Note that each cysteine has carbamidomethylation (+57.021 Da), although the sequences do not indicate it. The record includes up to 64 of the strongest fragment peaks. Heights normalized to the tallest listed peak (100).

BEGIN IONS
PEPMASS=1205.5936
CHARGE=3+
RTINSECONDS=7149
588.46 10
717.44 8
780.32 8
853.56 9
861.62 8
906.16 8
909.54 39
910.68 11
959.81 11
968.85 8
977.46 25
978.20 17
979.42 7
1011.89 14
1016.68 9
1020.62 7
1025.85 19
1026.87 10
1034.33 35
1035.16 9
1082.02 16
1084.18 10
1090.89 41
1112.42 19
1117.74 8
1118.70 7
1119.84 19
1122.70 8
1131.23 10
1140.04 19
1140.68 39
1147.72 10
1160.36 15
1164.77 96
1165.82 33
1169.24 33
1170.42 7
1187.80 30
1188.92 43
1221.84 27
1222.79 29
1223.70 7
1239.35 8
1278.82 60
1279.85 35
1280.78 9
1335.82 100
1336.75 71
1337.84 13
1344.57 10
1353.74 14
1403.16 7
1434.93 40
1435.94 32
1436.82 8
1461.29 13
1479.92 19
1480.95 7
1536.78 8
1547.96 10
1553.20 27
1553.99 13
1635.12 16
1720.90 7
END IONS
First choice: LGSTADASEFEN[Deamidated]KEPYDVLIVGGGPASGSAAIYTAR
Estimated confidence: weak, 45%
Alternatives: LGSTADASEFENKEPYDVLIVGGGPASGSAAIYTAR with an M+1 precursor - very weak, 20%
Either deamidation, or the instrument picked a heavier isotope.
Identified fragments, assuming the first:
  588.46 a7
  909.54 y9
  910.68 y9 isotope
  978.20 b18 2+
  1025.85 b19-H2O 2+
  1034.33 b19 2+
  1090.89 b20 2+
  1140.68 b21 2+
  1147.72 y12-NH3
  1160.36 b22-H2O 2+
  1164.77 y12
  1165.82 y12 isotope
  1169.24 b22 2+
  1187.80 y24-H2O 2+
  1188.92 b23-H2O 2+
  1221.84 y13
  1223.70 b12
  1278.82 y14
  1279.85 y14 isotope
  1335.82 y15
  1336.75 y15 isotope
  1353.74 b27 2+
  1434.93 y16
  1435.94 y16 isotope
  1461.29 b30 2+
  1547.96 y17
  1635.12 b33 2+
  1720.90 b35 2+

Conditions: Sample origin: Staphylococcus aureus subsp. aureus str. Newman. Enzymatic digestion was performed using trypsin. Fragmentation type: CID. MS2 resolution: low (0.5 m/z tolerance).